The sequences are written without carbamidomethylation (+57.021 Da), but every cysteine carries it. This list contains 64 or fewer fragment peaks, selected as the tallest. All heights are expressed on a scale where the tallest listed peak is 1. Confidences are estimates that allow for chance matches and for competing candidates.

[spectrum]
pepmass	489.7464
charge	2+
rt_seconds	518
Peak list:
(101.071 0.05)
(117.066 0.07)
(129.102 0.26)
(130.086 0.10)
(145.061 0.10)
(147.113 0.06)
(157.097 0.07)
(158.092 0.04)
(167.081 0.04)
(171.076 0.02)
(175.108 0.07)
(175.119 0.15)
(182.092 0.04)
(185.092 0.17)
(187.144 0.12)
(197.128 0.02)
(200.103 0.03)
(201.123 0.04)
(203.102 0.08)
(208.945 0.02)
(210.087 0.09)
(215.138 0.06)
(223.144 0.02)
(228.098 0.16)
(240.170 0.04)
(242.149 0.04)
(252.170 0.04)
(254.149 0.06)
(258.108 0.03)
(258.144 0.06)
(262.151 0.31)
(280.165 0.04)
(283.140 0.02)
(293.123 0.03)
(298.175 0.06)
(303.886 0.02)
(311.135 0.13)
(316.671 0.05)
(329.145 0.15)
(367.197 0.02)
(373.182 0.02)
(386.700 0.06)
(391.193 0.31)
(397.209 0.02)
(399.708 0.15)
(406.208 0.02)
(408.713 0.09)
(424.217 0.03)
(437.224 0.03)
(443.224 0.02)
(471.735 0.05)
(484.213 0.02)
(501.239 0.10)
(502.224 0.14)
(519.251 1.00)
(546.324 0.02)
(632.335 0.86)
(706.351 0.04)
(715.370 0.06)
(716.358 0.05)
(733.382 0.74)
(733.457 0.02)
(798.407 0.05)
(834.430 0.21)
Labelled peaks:
ion	m/z
y1	175.119
y2	262.151
y3	391.193
y4	519.251
y5	632.335
y5++	316.671
y6	733.382
y6++	367.197
y7	834.430
b2	145.061
y1-NH3	158.092
y3-H2O	373.182
y4-H2O	501.239
y4-NH3	502.224
y6-H2O	715.370
y6-NH3	716.358
y7-H2O++	408.713
b3-H2O	228.098
b4-H2O	329.145
a2	117.066
internal-TT-CO	175.108
internal-TT-H2O	185.092
internal-TL-CO	187.144
internal-TL-H2O	197.128
internal-TT	203.102
internal-TL	215.138
internal-LQ	242.149
internal-QE	258.108
Q immonium	101.071
Candidate: GSTTLQESR
Confidence in the match: 99%
Also possible: none found
Mods: none
Formula: C38H67N13O17
Calculated monoisotopic mass: 977.4778 Da
Error: +0.5 ppm
Cleavages seen: 7 of 8
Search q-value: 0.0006
Taxon: Homo sapiens
Stretches of unproven order: G1-S2

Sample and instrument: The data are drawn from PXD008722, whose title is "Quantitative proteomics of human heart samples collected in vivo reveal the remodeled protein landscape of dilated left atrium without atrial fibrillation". Organism of origin: Homo sapiens. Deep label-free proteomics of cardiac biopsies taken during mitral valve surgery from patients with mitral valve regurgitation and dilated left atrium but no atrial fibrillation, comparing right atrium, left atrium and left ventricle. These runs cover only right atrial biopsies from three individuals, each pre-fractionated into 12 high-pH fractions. Conditions of this sample: material: right atrium biopsy; clinical group: mitral valve regurgitation; fraction: 5. Proteins were subjected to digestion with trypsin. For these measurements the instrument was Q Exactive and fragmentation was done by HCD.